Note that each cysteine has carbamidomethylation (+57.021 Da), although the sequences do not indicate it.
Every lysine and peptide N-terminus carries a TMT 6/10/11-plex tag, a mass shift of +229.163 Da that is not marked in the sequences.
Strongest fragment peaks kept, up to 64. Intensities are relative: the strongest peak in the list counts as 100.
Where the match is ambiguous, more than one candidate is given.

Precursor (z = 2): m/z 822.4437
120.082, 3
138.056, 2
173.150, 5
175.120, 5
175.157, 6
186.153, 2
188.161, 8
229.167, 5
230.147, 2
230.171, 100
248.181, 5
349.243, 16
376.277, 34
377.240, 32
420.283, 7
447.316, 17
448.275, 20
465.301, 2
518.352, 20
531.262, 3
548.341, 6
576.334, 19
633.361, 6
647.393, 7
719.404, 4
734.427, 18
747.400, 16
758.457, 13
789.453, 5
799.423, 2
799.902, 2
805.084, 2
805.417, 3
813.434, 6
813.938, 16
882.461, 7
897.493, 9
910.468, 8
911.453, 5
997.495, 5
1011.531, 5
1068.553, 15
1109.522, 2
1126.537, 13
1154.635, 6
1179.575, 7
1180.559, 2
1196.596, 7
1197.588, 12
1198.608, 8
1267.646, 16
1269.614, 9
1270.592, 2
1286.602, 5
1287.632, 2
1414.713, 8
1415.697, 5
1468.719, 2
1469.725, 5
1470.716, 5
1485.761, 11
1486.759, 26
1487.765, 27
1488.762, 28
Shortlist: {"FAQGNYSEAAK": "firm"}
Precursor error: +0.5 ppm; Cleavages seen: 10 of 10; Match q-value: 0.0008; Source protein: Clathrin heavy chain 1 (CLTC, Q00610); Order taken from the database: none
Annotation: 376.277 (y1), 447.316 (y2), 518.352 (y3), 647.393 (y4), 734.427 (y5), 897.493 (y6), 1011.531 (y7), 1068.553 (y8), 1267.646 (y10), 377.240 (b1), 448.275 (b2), 576.334 (b3), 633.361 (b4), 747.400 (b5), 910.468 (b6), 997.495 (b7), 1126.537 (b8), 1197.588 (b9), 1109.522 (b8-NH3), 1179.575 (b9-H2O), 1180.559 (b9-NH3), 349.243 (a1), 420.283 (a2), 548.341 (a3), 719.404 (a5), 813.434 (precursor-H2O^2), 813.938 (precursor-NH3^2), 120.082 (imm(F)), 230.171 (tag ion)

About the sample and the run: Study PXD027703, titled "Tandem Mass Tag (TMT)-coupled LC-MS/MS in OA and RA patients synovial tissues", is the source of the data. The sample under study is from Homo sapiens. Synovial tissue lysed in SDT buffer (SDS, Tris, DTT), trypsin digestion, TMT labelling, high pH reversed-phase fractionation into fractions, LC-MS/MS on Q Exactive. Conditions of this sample: run type: fraction series; material: synovial tissue; mixed groups: rheumatoid arthritis pools and osteoarthritis pools; extract: high pH reversed-phase peptide fraction. Enzyme: trypsin. MS2 spectra: HCD, acquired on Q Exactive.